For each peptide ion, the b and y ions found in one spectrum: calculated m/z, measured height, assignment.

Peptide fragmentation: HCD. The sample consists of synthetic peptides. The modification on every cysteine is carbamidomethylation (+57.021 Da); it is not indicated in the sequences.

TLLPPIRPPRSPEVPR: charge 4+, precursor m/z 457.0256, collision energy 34
(175.119,3)(y1+)  (215.139,15)(b2+)  (371.240,3)(y3+)  (425.276,2)(b4+)
(467.609,11)(y12+++)  (499.960,100)(y13+++)  (517.791,5)(y9++)  (537.654,78)(y14+++)
(575.349,7)(y15+++)  (597.336,3)(y5+)  (684.367,3)(y6+)  (700.910,15)(y12++)
(749.436,5)(y13++)

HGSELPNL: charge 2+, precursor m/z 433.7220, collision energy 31
(132.102,29)(y1+)  (195.088,20)(b2+)  (246.145,8)(y2+)  (282.120,10)(b3+)
(343.198,13)(y3+)  (411.162,50)(b4+)  (524.246,100)(b5+)  (735.342,10)(b7+)

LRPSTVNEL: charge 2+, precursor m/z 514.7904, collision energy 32
(132.102,30)(y1+)  (261.145,4)(y2+)  (270.192,36)(b2+)  (327.700,3)(b6++)
(367.245,2)(b3+)  (375.187,5)(y3+)  (384.722,11)(b7++)  (449.243,14)(b8++)
(454.277,7)(b4+)  (555.325,54)(b5+)  (654.393,74)(b6+)  (759.388,5)(y7+)
(768.436,100)(b7+)  (897.479,50)(b8+)  (915.489,3)(y8+)